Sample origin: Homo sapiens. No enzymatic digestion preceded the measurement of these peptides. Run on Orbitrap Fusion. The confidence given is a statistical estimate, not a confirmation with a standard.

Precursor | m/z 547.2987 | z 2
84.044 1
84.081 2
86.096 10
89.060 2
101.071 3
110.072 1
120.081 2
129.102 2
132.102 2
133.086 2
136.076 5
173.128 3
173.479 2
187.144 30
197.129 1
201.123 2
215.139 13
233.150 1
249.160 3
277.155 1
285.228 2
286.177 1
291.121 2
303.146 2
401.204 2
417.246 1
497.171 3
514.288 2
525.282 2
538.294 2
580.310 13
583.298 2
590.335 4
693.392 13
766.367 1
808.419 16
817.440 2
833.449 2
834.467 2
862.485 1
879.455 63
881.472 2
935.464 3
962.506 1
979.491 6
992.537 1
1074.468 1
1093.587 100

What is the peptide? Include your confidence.
TLADIYREL [almost certain, 99%]

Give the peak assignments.
132.10 → y1
417.25 → y3
580.31 → y4
693.39 → y5
808.42 → y6
879.46 → y7
992.54 → y8
215.14 → b2
286.18 → b3
401.20 → b4
514.29 → b5
833.45 → b7
197.13 → b2-H2O
187.14 → a2
538.29 → parent-H2O++
1093.59 → parent
249.16 → int IY-CO
277.16 → int IY
84.04 → imm(E-H2O)
86.10 → imm(L/I)
136.08 → imm(Y)

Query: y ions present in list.
y1, y3, y4, y5, y6, y7 and y8.

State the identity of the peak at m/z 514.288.
Identity of m/z 514.288: b5 - the first 5 residues (TLADI), charge 1+.

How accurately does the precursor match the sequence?
The calculated m/z is 547.2980, so the error is +1.2 ppm.